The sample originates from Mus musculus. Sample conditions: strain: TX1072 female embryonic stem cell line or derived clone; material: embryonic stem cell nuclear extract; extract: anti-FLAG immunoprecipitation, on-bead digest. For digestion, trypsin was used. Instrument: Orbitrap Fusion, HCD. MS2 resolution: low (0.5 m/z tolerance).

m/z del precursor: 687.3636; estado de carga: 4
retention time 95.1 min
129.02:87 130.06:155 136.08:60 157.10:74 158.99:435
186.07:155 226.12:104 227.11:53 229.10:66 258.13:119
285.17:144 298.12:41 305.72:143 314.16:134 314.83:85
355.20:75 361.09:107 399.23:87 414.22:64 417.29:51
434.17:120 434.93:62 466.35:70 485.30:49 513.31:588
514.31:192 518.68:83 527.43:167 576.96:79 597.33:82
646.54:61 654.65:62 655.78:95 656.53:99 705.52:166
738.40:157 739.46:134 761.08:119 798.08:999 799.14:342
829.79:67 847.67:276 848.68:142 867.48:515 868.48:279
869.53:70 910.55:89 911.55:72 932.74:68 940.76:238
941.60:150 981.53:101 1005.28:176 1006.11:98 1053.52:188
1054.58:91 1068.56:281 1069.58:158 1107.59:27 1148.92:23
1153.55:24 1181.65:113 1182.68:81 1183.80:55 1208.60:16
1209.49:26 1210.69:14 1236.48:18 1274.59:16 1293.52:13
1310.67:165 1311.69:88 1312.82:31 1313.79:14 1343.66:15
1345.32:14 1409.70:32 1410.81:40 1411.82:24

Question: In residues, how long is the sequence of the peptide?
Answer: Number of residues: 23.

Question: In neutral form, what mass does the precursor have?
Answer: It is 2745.425 Da, since (m/z − 1.00728) × 4 gives that value.

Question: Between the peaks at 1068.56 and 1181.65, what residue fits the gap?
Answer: The observed gap, 113.09, agrees with the residue mass of leucine or isoleucine (L/I), 113.08.

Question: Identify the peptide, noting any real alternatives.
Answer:
1. RLENPQEWVGQVEISALSLMYRK, very strong, 99%

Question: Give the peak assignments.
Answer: y1-H2O or a1 (129.02), y1-NH3 (130.06), Imm-Y (136.08), Imm-W (158.99), y2-H2O (285.17), b5++ (305.72), b3 (399.23), b7++ (434.17), y3 (466.35), a4 (485.30), b4 (513.31), b4 iso1 (514.31), b8++ (527.43), b9++ (576.96), y4 (597.33), y11++ (655.78), y12++ (705.52), b6 (738.40), y14++ (798.08), y15++ (847.67), b7 (867.48), b7 iso1 (868.48), y7 (910.55), y16++ (940.76), y8 (981.53), y17++ (1005.28), b8 (1053.52), b8 iso1 (1054.58), y9 (1068.56), y9 iso1 (1069.58), y10 (1181.65), y10 iso1 (1182.68), b10 (1209.49), b10 iso1 (1210.69), y11 (1310.67), y11 iso1 (1311.69), y12 (1409.70)